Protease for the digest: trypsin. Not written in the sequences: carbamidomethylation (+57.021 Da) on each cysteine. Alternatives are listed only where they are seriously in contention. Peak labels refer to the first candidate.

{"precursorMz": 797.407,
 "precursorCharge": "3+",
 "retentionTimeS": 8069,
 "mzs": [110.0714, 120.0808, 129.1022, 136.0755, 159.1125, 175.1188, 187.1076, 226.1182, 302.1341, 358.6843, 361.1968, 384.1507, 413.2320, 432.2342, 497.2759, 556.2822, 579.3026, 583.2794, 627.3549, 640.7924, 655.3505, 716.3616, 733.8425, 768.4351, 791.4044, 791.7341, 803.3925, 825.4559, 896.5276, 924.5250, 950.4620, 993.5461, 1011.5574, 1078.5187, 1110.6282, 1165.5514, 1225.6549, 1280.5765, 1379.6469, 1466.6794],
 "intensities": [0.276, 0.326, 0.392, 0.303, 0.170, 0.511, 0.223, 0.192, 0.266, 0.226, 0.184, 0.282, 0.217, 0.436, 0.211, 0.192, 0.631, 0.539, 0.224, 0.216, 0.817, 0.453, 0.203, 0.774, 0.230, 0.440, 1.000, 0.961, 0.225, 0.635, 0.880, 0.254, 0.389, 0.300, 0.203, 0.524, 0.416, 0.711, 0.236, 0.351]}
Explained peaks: 175.1188 -> y1 +R | 361.1968 -> y2 +W | 432.2342 -> y3 +A | 579.3026 -> y4 +F | 716.3616 -> y5 +H | 358.6843 -> y5^2 | 803.3925 -> y6 +S | 950.4620 -> y7 +F | 1078.5187 -> y8 +Q | 1165.5514 -> y9 +S | 583.2794 -> y9^2 | 1280.5765 -> y10 +D | 640.7924 -> y10^2 | 1379.6469 -> y11 +V | 1466.6794 -> y12 +S | 733.8425 -> y12^2 | 556.2822 -> b5 | 655.3505 -> b6 +V | 768.4351 -> b7 +I | 825.4559 -> b8 +G | 413.2320 -> b8^2 | 924.5250 -> b9 +V | 1011.5574 -> b10 +S | 1110.6282 -> b11 +V | 1225.6549 -> b12 +D | 993.5461 -> b10-H2O | 497.2759 -> b10-H2O^2 | 627.3549 -> a6 | 896.5276 -> a9 | 791.4044 -> parent-H2O^3 | 791.7341 -> parent-NH3^3 | 159.1125 -> internal VS-CO | 187.1076 -> internal VS | 302.1341 -> internal SVD | 110.0714 -> H immonium | 120.0808 -> F immonium
Likeliest peptide: ERGVNVIGVSVDSQFSHFAWR
Confidence: 99%
Close rivals: -
Mods: none; Chemical formula: C107H160N32O31; Backbone bonds with an ion: 16 of 20; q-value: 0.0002; Measured neutral mass: 2389.199 Da; Residues the ladder does not order: E1-N5